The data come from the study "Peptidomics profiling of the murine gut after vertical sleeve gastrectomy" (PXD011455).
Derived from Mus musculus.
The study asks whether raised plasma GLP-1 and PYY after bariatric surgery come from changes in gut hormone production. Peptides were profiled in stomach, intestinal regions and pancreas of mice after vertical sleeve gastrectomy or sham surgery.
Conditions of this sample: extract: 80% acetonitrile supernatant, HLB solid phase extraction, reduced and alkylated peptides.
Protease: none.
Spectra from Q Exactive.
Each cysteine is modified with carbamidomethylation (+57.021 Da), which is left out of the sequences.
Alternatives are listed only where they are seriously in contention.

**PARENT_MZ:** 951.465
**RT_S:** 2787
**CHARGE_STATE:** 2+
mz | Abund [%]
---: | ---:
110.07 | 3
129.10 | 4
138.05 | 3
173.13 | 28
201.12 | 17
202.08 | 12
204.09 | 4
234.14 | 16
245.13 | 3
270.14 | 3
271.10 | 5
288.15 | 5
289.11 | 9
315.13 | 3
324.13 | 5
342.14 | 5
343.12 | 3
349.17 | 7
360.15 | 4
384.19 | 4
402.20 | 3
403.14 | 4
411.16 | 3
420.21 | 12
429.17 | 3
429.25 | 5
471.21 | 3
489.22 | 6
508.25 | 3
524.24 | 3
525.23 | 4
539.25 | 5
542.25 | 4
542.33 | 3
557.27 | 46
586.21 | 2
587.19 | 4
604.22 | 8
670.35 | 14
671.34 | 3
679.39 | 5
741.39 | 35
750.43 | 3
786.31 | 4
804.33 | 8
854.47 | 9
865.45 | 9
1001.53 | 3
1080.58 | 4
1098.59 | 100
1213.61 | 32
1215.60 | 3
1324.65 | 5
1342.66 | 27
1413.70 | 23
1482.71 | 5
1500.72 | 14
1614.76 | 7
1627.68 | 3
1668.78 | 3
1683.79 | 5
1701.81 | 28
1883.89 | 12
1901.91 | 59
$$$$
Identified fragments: y2 at 234.14, y3 at 349.17, y4 at 420.21, y5 at 557.27, y6 at 670.35, y7 at 741.39, y8 at 854.47, y9 at 1001.53, y10 at 1098.59, y11 at 1213.61, y12 at 1342.66, y13 at 1413.70, y14 at 1500.72, y15 at 1614.76, y16 at 1701.81, b2 at 201.12, b3 at 288.15, b4 at 402.20, b5 at 489.22, b8 at 804.33, b14 at 1482.71, b16 at 1668.78, y1-H2O at 129.10, y5-H2O at 539.25, y10-H2O at 1080.58, y12-H2O at 1324.65, y16-H2O at 1683.79, b3-H2O at 270.14, b4-H2O at 384.19, b5-H2O at 471.21, b6-H2O at 542.25, a2 at 173.13, prec at 1901.91, int. SN at 202.08, int. PF at 245.13, int. SNS-H2O at 271.10, int. SNS at 289.11, int. HAD at 324.13, int. DPF at 360.15, int. SAED at 403.14, int. HADS at 411.16, int. PFIA at 429.25, int. PFIAI at 542.33, int. PFIAIH at 679.39, H immonium at 110.07
Best match: SISNSAEDPFIAIHADSK 99%
PTMs: none
Formula: C82H128N22O30
Monoisotopic mass: 1900.9167 Da
Intensity explained: 88%
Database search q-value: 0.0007
Measured neutral mass: 1900.915 Da
Order taken from the database: S1-I2, S17-K18